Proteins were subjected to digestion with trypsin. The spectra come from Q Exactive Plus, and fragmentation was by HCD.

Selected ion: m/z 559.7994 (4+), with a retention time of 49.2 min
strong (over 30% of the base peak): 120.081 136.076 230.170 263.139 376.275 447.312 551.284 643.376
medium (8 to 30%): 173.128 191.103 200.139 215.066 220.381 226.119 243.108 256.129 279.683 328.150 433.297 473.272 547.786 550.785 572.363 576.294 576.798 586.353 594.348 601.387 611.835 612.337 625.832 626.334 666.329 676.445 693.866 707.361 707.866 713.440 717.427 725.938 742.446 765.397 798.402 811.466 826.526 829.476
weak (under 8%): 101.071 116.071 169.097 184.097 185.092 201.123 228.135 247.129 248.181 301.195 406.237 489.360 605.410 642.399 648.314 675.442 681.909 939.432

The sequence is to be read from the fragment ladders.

Taking the precursor at m/z 559.7994 with its charge of 4+, we get a neutral mass of 2235.168 Da.

From the C-terminus, the y series, with water plus one proton (19.018) as its origin:
y1 376.275: +357.257 = K(+229.16)
y2 447.312: +71.037 = A
y3 594.348: +147.036 = M(+15.99)
y? 939.432: +345.084 = an unread stretch
Last y -> MH+ (whole peptide): 1296.74 = an unread stretch

b ions in order from the N-terminus, measured from a proton (1.007):
b2 473.272: +472.265 = a gap consistent with D + Q, or E + N, or G + W, after taking off the terminal +229.16
b3 586.353: +113.081 = L/I
b4 643.376: +57.023 = G
b5 742.446: +99.070 = V
b6 829.476: +87.030 = S

From b 829.476, y 939.432 and the neutral mass: 468.28 = an unread stretch

Sequence with mass gaps: {472.265}LGVS{468.28}{345.084}M(ox)AK(tmt). Leu and Ile weigh the same, so both are written L.

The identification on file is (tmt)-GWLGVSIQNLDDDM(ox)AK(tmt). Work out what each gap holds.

- (tmt)-GW: calculated 472.264, observed 472.265
- IQNL: calculated 468.270, observed 468.28
- DDD: calculated 345.081, observed 345.084
Whole peptide: calculated 2235.161 Da, measured 2235.168.

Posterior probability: 99%
Fragment matches:
376.275,y1
447.312,y2
594.348,y3
939.432,y6
473.272,b2
586.353,b3
643.376,b4
742.446,b5
829.476,b6
811.466,b6-H2O
101.071,Imm-Q
230.170,intact tag